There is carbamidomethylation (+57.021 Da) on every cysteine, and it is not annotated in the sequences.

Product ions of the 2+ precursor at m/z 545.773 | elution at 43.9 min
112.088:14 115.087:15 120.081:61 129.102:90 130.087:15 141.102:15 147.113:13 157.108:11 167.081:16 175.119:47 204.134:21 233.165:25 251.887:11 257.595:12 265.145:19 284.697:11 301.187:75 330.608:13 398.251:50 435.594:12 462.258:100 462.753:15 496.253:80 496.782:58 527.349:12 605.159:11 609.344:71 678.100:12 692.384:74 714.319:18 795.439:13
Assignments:
147.113 y1 +K
204.134 y2 +G
301.187 y3 +P
398.251 b4
609.344 b6 +PN
129.102 y1-H2O
130.087 y1-NH3
692.384 b7-H3PO4
496.782 p-H3PO4++
112.088 imm(R-NH3)
Rank 1: RGLAPNT[+79.9663]PGK
Probability correct: 99%
Bonds covered: 5 of 9; Taxon: Homo sapiens; Neutral mass: 1089.531 Da; Order taken from the database: R1-A4, P5-N6

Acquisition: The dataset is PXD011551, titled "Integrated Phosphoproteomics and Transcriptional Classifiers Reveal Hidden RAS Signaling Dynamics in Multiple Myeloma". Material from Homo sapiens was analysed. The sample: health: multiple myeloma; strain: MM.1S; extract: phosphopeptide enrichment (Fe3+-IMAC). Protease for the digest: trypsin. Recorded with HCD fragmentation (instrument: Q Exactive Plus).